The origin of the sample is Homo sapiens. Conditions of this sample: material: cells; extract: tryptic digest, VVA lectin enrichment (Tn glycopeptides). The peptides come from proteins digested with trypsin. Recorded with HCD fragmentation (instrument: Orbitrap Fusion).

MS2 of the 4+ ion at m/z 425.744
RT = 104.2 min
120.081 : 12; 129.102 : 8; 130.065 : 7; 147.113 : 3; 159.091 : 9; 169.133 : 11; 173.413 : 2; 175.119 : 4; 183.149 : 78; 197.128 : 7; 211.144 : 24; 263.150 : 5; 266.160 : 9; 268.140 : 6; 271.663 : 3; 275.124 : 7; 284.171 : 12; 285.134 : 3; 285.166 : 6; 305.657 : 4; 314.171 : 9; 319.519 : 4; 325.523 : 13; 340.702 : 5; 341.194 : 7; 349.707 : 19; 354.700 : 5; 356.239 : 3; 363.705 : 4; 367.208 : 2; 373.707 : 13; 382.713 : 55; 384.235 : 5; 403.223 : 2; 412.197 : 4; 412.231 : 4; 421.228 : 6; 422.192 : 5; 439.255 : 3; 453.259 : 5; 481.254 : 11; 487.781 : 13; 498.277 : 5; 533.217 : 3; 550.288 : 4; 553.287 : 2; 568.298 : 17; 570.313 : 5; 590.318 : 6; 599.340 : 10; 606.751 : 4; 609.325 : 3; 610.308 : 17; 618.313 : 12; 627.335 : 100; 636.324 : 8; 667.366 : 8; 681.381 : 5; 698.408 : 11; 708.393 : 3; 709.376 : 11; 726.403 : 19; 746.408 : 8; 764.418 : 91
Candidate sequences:
- QRVWGVPIPVFHHK - near certain, 99%
Modifications: none | Formula: C82H122N24O16 | Monoisotopic mass: 1698.9471 Da | Matched intensity: 85% | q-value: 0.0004 | Protein match: Isoleucine--tRNA ligase, mitochondrial (IARS2, Q9NSE4) | Organism: Homo sapiens | Order not shown by the fragments: Q1-R2
Fragment annotation:
120.081 : 12 immonium F; 129.102 : 8 y1-H2O; 130.065 : 7 ?; 147.113 : 3 y1; 159.091 : 9 immonium W; 169.133 : 11 VP-CO internal; 173.413 : 2 ?; 175.119 : 4 ?; 183.149 : 78 PI-CO internal; 197.128 : 7 VP internal; 211.144 : 24 PI internal; 263.150 : 5 ?; 266.160 : 9 y2-H2O; 268.140 : 6 b2-NH3; 271.663 : 3 ?; 275.124 : 7 HH internal; 284.171 : 12 y2; 285.134 : 3 FH internal; 285.166 : 6 b2; 305.657 : 4 b5-NH3++; 314.171 : 9 b5++; 319.519 : 4 ?; 325.523 : 13 y8+++; 340.702 : 5 ?; 341.194 : 7 ?; 349.707 : 19 ?; 354.700 : 5 b6-H2O++; 356.239 : 3 a3; 363.705 : 4 b6++; 367.208 : 2 b3-NH3; 373.707 : 13 ?; 382.713 : 55 y6++; 384.235 : 5 b3; 403.223 : 2 b7-H2O++; 412.197 : 4 ?; 412.231 : 4 b7++; 421.228 : 6 y3; 422.192 : 5 FHH internal; 439.255 : 3 y7++; 453.259 : 5 ?; 481.254 : 11 PVFH internal; 487.781 : 13 y8++; 498.277 : 5 ?; 533.217 : 3 ?; 550.288 : 4 y4-H2O; 553.287 : 2 b4-NH3; 568.298 : 17 y4; 570.313 : 5 b4; 590.318 : 6 ?; 599.340 : 10 a5; 606.751 : 4 ?; 609.325 : 3 b5-H2O; 610.308 : 17 b5-NH3; 618.313 : 12 PVFHH internal; 627.335 : 100 b5; 636.324 : 8 ?; 667.366 : 8 y5; 681.381 : 5 ?; 698.408 : 11 a6; 708.393 : 3 y12++; 709.376 : 11 b6-NH3; 726.403 : 19 b6; 746.408 : 8 ?; 764.418 : 91 y6